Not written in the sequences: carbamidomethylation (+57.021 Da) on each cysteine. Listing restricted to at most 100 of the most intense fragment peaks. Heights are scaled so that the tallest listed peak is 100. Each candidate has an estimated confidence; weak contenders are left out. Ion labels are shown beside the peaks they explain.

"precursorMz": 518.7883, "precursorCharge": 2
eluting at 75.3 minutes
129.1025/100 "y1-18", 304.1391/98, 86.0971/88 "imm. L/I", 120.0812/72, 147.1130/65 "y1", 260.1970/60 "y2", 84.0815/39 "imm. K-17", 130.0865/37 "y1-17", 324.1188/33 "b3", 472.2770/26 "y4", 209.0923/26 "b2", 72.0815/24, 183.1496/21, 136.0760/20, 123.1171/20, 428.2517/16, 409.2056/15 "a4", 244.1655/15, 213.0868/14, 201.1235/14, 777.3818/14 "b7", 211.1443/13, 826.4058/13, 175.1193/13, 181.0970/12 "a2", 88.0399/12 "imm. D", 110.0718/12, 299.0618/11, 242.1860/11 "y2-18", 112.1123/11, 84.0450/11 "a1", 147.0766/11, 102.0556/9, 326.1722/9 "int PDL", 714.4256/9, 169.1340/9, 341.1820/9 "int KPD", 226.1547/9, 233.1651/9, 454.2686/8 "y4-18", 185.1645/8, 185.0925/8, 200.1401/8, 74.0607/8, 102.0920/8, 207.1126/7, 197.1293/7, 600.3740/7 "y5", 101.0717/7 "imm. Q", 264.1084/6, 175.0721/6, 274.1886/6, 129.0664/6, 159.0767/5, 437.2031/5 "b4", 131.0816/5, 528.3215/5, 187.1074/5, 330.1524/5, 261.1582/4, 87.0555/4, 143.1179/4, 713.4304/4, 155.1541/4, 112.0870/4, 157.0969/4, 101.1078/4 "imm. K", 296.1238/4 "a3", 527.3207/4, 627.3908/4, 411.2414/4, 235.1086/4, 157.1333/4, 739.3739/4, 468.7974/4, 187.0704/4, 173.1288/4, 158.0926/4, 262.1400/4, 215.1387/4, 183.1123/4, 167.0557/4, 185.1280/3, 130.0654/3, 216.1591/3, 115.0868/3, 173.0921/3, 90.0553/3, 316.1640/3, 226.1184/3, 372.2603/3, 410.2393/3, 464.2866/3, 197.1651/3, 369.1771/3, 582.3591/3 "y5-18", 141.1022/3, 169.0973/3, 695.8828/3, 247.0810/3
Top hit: [Gln->pyro-Glu]-QPDLKPDLK, probability 0.99
PTMs: cyclisation to pyroglutamate on the N-terminus | Error: +1.9 ppm | Share of listed intensity explained: 47% | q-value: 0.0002 | Protein match: Domain of unknown function DX domain-containing protein (CELE_T10E9.4, O01600) | Protein positions: 220-228 | Taxon: Caenorhabditis elegans | Stretches of unproven order: Q1-P2, P6-D7

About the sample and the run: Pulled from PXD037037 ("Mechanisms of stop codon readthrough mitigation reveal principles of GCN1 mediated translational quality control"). Species listed for the study: Caenorhabditis elegans and Homo sapiens. enzyme=trypsin. Instrument: Q Exactive HF (fragmentation by HCD).